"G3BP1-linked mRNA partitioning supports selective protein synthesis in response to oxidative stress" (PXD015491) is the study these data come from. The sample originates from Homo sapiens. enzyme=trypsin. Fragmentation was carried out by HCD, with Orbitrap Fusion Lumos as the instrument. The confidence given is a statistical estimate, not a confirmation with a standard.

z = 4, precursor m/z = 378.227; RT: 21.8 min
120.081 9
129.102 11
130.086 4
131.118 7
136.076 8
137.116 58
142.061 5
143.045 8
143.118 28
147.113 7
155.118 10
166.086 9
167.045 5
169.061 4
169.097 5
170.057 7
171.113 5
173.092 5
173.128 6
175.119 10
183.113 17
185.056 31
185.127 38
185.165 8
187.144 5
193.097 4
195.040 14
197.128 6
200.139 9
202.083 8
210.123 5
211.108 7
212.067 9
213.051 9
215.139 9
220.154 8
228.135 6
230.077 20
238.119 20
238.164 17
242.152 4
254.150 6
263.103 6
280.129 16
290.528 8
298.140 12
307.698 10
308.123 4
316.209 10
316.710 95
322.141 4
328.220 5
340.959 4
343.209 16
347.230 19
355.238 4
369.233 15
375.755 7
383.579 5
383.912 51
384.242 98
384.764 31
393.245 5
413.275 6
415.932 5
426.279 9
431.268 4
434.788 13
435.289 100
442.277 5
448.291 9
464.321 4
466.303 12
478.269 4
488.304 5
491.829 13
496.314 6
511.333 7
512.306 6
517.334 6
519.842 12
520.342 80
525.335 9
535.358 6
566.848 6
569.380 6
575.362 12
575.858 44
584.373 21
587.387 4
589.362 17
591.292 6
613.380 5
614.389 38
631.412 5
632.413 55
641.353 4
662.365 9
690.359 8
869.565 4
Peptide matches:
1) DNIQGITK[Label:13C(6)15N(2)]PAIR[Label:13C(6)15N(4)]R[Label:13C(6)15N(4)] (confidence 0.99)
Theoretical neutral mass: 1508.8781 Da | Explained intensity: 48% | Cleavages seen: 10 of 12 | Taxon: Homo sapiens | Residues the ladder does not order: D1-N2, I11-R12
Fragment annotation:
int. GI-CO: 143.118
int. PA: 169.097
int. GI: 171.113
y1: 185.127
int. IT-CO: 187.144
int. IT-H2O: 197.128
int. NI-CO: 200.139
a2: 202.083
b2-H2O: 212.067
b2-NH3: 213.051
int. IT: 215.139
int. TK[Label:13C(6)15N(2)]-H2O: 220.154
int. NI: 228.135
b2: 230.077
int. TK[Label:13C(6)15N(2)]: 238.164
int. IQ: 242.152
y7+++: 290.528
y5++: 316.710
y8+++: 328.220
y9+++: 347.230
y6++: 384.764
y7-H2O++: 426.279
y7++: 435.289
int. PAIR[Label:13C(6)15N(4)]: 448.291
y3: 464.321
y8++: 491.829
y9-H2O++: 511.333
y9++: 520.342
y4: 535.358
y10-H2O++: 575.362
y10-NH3++: 575.858
y10++: 584.373
y5: 632.413
y7: 869.565